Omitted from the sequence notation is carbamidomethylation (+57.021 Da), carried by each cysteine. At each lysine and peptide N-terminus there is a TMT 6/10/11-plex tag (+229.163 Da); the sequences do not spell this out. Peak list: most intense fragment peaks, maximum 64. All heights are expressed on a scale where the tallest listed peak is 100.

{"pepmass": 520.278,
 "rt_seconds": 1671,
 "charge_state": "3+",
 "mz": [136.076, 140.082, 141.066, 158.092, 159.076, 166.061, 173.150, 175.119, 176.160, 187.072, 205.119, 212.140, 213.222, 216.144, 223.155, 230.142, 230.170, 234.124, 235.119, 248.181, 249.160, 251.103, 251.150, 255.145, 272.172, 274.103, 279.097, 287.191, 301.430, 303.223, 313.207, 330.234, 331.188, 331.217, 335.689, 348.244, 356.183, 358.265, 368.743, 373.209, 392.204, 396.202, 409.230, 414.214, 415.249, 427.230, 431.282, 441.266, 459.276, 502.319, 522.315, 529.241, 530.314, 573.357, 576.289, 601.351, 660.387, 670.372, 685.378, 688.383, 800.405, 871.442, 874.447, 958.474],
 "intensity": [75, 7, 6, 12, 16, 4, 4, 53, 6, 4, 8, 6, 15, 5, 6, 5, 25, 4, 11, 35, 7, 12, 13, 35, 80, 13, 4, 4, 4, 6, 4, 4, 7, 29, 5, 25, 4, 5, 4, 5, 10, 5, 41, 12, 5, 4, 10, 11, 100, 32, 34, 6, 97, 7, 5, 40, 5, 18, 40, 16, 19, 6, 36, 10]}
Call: TQAASADYLHPR
Certainty: 99%
Close rivals: nothing close
PTMs: only the fixed ones; Backbone bonds with an ion: 11 of 11; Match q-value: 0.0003; Protein: Eukaryotic translation initiation factor 4E transporter (Eif4enif1, Q9EST3); Species: Mus musculus; Residues the ladder does not order: none
Explained peaks:
y1	175.12
y2	272.17
y3	409.23
y3++	205.12
y4	522.32
y5	685.38
y6	800.41
y7	871.44
y8	958.47
b1	331.22
b2	459.28
b3	530.31
b4	601.35
b5	688.38
b7	874.45
y1-NH3	158.09
y2-NH3	255.15
y3-NH3	392.20
b2-H2O	441.27
b5-H2O	670.37
a1	303.22
a2	431.28
a3	502.32
a4	573.36
a5	660.39
internal AS-H2O	141.07
internal AS	159.08
internal AD	187.07
internal LH-CO	223.16
internal HP	235.12
internal DY-CO	251.10
internal LH	251.15
internal SAD	274.10
internal DY	279.10
internal YLH	414.21
internal DYLH	529.24
immonium Y	136.08
tag ion	230.17

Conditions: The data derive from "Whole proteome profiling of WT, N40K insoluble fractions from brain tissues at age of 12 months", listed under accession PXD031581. Source organism: Mus musculus. The sample: run type: fraction series; material: hippocampus; time: 12 months of age; extract: RIPA-insoluble fraction (8 M urea, 2% SDS); tmt mix: wild type and N40K transgenic; fraction: 34. Protease: trypsin. Instrument: Q Exactive HF (fragmentation by HCD).